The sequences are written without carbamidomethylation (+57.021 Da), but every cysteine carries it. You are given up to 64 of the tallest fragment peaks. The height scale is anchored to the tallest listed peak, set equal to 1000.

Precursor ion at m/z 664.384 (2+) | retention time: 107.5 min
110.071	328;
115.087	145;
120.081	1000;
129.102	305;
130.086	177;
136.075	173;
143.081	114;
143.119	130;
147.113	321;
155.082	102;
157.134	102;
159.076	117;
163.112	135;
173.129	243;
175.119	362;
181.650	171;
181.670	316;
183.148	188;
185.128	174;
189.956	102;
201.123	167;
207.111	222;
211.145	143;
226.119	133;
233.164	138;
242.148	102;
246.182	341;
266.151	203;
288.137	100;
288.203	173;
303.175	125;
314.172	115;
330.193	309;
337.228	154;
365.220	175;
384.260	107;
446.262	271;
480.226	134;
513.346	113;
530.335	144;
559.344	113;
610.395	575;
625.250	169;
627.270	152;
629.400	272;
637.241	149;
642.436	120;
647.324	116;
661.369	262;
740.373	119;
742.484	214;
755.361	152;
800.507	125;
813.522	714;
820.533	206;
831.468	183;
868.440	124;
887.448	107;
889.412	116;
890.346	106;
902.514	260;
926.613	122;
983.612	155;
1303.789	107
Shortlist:
1. AADSGIAIVELLR, 99%
Formula: C58H102N16O19
Monoisotopic mass: 1326.7507 Da
Matched intensity: 18%
Species: Mycobacterium tuberculosis
Measured neutral mass: 1326.753 Da
Marked peaks:
ion	m/z
a2	115.087
b2	143.081
y1	175.119
y2	288.203
y3-NH3	384.260
y4	530.335
y5	629.400
y6	742.484
y7	813.522
y8	926.613

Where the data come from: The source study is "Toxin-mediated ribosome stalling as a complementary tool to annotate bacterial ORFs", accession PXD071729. Organism: Mycobacterium tuberculosis H37Rv. The digesting enzyme was trypsin. Recorded on Orbitrap Eclipse.